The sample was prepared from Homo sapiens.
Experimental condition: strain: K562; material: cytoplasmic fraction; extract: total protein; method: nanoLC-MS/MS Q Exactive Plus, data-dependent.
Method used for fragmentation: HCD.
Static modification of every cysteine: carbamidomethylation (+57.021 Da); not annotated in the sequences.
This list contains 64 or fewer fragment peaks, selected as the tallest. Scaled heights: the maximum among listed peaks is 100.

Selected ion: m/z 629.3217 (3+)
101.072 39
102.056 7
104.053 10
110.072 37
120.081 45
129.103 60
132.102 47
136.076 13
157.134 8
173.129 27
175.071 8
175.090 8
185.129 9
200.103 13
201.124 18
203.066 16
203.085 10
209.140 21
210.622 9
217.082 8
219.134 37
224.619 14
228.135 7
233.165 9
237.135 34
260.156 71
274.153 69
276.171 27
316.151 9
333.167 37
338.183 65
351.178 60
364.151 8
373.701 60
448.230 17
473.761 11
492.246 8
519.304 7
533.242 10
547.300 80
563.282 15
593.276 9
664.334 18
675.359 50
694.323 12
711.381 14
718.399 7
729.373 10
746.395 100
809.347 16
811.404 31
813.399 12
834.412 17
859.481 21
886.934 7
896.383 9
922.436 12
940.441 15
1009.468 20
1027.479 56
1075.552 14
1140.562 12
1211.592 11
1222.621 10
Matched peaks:
  746.40 b7
  547.30 b5
  274.15 b5^2
  338.18 b6^2
  373.70 b7^2
  351.18 b3
  1027.48 y9
  675.36 b6
  132.10 y1
  120.08 F immonium
  101.07 Q immonium
  333.17 b3-H2O
  219.13 y2
  110.07 H immonium
  237.14 b2
  811.40 y7
  276.17 int FK
  859.48 b8
  209.14 a2
  1009.47 y9-H2O
  664.33 y6
  201.12 y2-H2O
  834.41 b15^2
  448.23 b4
  203.07 int DS
  940.44 y8
  224.62 b4^2
  1075.55 b10
  711.38 b13^2
  200.10 int QA
  922.44 y8-H2O
  1140.56 y10
  1211.59 y11
  473.76 b9^2
  104.05 M immonium
  1222.62 b11
  203.09 int AM
  729.37 b7-NH3
  316.15 y3-H2O
  185.13 int AL
  217.08 int SE
  157.13 int AL-CO
  364.15 int SEF
  492.25 int SEFK
  175.07 int DS-CO
  175.09 int AM-CO
  102.06 E immonium
  718.40 a7
  519.30 a5
  228.14 int VQ
What it could be:
#1 HVNPVQALSEFKAMDSI, 99%
Mods: none | Elemental formula: C83H132N22O26S | Monoisotopic mass: 1884.9404 Da | Taxon: Homo sapiens | Neutral mass: 1884.943 Da | Order not fixed by the main ion series: H1-V2, K12-A13, M14-D15